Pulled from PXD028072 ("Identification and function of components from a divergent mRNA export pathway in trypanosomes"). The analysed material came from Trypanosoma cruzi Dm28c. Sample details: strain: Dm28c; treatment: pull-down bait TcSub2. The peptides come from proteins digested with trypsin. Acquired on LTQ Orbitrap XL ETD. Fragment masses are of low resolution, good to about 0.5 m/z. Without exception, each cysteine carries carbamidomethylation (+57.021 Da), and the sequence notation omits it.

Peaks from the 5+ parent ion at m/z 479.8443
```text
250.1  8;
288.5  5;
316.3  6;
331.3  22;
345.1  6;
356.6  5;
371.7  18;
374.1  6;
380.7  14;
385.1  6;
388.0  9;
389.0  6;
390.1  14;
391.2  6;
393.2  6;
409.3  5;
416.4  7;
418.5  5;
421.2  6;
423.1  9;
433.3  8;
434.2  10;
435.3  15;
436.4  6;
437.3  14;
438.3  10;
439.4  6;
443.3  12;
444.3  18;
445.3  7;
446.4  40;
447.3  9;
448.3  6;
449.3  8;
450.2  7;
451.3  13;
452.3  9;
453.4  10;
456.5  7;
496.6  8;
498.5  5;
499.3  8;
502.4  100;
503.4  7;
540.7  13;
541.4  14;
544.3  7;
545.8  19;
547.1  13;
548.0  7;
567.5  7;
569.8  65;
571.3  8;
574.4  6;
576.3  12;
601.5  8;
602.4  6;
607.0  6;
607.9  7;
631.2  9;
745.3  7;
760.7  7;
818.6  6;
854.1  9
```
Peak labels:
631.2 → y5
380.7 → y6²⁺
502.4 → y12³⁺
540.7 → y13³⁺
854.1 → y14²⁺
569.8 → y14³⁺
390.1 → b3
576.3 → b4
446.4 → b7²⁺
499.3 → y4-NH3
388.0 → y3 or b9³⁺
First choice: [Delta:H(2)C(2)]-LLHWISDNRETEDEDQLKK
Estimated confidence: 85%
Not ruled out: none of these (confidence 15%)
Monoisotopic mass: 2394.1816 Da
Precursor mass error: +1.5 ppm
Bond coverage: 7 of 18
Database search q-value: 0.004
From protein: Uncharacterized protein (TCDM_06825, V5BFQ6)
Protein positions: 197-215
Organism: Trypanosoma cruzi
Observed mass: 2394.185 Da
Residues the ladder does not order: L1-H3, N8-D13, D15-K19